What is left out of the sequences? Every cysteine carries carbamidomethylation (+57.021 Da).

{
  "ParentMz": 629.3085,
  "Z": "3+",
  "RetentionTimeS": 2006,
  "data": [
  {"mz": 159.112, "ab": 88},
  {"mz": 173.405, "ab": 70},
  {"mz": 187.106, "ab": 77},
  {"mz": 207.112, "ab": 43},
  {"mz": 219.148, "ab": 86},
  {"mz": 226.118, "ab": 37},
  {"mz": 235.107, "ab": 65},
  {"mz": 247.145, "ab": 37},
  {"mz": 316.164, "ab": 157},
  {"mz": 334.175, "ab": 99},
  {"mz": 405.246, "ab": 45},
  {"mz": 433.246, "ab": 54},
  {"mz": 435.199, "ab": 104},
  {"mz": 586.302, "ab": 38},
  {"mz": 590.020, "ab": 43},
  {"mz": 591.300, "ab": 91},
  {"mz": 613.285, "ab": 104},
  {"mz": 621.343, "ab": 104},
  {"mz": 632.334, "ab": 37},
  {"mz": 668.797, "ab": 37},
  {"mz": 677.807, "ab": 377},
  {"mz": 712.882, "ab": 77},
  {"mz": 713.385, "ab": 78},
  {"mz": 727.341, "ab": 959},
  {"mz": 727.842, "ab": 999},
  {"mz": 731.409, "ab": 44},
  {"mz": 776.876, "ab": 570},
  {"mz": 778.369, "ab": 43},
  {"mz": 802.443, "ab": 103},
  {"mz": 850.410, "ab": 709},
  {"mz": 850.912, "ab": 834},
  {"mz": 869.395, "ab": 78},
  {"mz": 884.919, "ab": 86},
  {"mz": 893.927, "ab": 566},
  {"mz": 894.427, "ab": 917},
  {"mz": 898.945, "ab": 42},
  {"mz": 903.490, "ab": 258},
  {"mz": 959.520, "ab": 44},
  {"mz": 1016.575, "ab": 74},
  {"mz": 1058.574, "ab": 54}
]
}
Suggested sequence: VSFVVEQLDYDEMRR (0.99)
Modifications: none | Theoretical neutral mass: 1884.9040 Da | Share of listed intensity explained: 86% | Bond coverage: 8 of 14 | Protein match: Exodeoxyribonuclease 7 large subunit (xseA, A0A0D8FT59) | Protein's organism: Ferrimicrobium acidiphilum
Fragment annotation: a2 (159.112), b2 (187.106), internal SF-CO (207.112), internal FV-CO (219.148), internal SF (235.107), internal FV (247.145), b3-H2O (316.164), b3 (334.175), a4 (405.246), b4 (433.246), y6^2 (435.199), y4 (591.300), y9^2 (613.285), y10-H2O^2 (668.797), y10^2 (677.807), y11^2 (727.341), y11^2+i (727.842), y12^2 (776.876), y13^2 (850.410), y13^2+i (850.912), y6 (869.395), y14-H2O^2 (884.919), y14^2 (893.927), y14^2+i (894.427)

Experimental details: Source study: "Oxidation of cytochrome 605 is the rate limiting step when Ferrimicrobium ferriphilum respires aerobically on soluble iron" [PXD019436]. Sample source (organism): Ferrimicrobium acidiphilum DSM 19497. Conditions of this sample: strain: DSM 19497; material: cells. For digestion, trypsin was used. MS2 spectra: HCD, acquired on Orbitrap Fusion.